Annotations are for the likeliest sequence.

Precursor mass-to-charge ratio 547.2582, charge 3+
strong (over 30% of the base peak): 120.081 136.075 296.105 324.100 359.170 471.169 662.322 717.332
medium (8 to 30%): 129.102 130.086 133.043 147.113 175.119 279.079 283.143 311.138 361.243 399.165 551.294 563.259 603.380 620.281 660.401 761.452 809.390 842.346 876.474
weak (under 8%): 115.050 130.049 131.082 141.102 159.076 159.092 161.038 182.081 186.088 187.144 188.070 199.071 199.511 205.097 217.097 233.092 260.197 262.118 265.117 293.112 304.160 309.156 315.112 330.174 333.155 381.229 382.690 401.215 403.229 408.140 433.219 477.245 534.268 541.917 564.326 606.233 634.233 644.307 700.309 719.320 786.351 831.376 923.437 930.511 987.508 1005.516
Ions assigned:
- 175.12: y1
- 304.16: y2
- 403.23: y3
- 563.26: y4
- 620.28: y5
- 717.33: y6
- 359.17: y6 2+
- 831.38: y7
- 330.17: b2
- 477.25: b3
- 534.27: b4
- 662.32: b5
- 809.39: b6
- 923.44: b7
- 700.31: y6-NH3
- 644.31: b5-H2O
- 186.09: internal GQ
- 205.10: internal FG
- 262.12: internal FN
- 315.11: internal PGC(+57.02)
- 333.16: internal FGQ
- 120.08: imm. F
- 133.04: imm. C(cam)
Call: K(+114.04)SFGQFNPGC(+57.02)VER (confident)
Molecular formula: C70H106N22O22S | Monoisotopic mass: 1638.7573 Da | Explained intensity: 46% | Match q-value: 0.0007

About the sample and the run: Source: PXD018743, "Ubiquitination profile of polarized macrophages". Sampled organism(s): Mus musculus. The study profiles protein ubiquitination in mouse macrophages polarized by different stimuli. Macrophages treated with PBS (control), LPS (pro-inflammatory) or IL-4 (alternative stimulation) were subjected to ubiquitin-remnant (K-ε-GG) peptide enrichment and label-free LC-MS/MS, one run per condition. The sample: material: macrophages; treatment: vehicle (PBS); extract: K-ε-GG ubiquitin remnant peptide enrichment. Peptides were produced with trypsin as the protease. Acquired on Q Exactive with HCD.